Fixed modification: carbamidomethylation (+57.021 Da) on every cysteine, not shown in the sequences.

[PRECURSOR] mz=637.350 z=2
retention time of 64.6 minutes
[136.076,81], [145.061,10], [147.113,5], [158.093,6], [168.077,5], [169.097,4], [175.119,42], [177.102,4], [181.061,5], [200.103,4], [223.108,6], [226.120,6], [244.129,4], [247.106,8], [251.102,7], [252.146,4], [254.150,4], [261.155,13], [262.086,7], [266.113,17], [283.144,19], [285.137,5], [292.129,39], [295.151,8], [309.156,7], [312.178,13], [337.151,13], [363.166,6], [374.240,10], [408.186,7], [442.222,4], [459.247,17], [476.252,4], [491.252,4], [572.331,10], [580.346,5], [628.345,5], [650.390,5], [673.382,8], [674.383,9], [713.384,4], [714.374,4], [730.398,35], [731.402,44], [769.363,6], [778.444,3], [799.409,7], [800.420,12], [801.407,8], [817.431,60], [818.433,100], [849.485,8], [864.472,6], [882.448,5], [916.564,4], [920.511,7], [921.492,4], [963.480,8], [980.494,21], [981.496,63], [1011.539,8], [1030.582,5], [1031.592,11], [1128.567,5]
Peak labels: y1+ +K (147.113) | y2+ +N (261.155) | y3+ +I (374.240) | y5+ +YI (650.390) | y6+ +Q (778.444) | y7+ +A (849.485) | y8+ +A (920.511) | b3+ +QGP (283.144) | y2-NH3+ (244.129) | b2-H2O+ (168.077) | b3-NH3+ (266.113) | b4-NH3+ (337.151) | b5-NH3+ (408.186) | b8-H2O+ (769.363) | b9-H2O+ (882.448) | a2+ (158.093) | p-H2O++ (628.345) | GPA internal (226.120) | AQY internal (363.166) | AQYI internal (476.252) | Imm-Y (136.076)
Matches:
#1 QGPAAAQYIINK	almost certain
Modifications: none; Molecular formula: C57H92N16O17; Share of listed intensity explained: 27%; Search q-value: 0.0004; Source protein: Leucine/isoleucine/valine transporter subunit, periplasmic-binding component of ABC superfamily (livK1, Q1LKG9); Location: 153-164; Taxon: Cupriavidus metallidurans; Residues the ladder does not order: Q1-P3, Y8-I9

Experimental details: organism=Cupriavidus metallidurans CH34. Digestion was done with trypsin. Data were collected with HCD fragmentation on Orbitrap Exploris 480.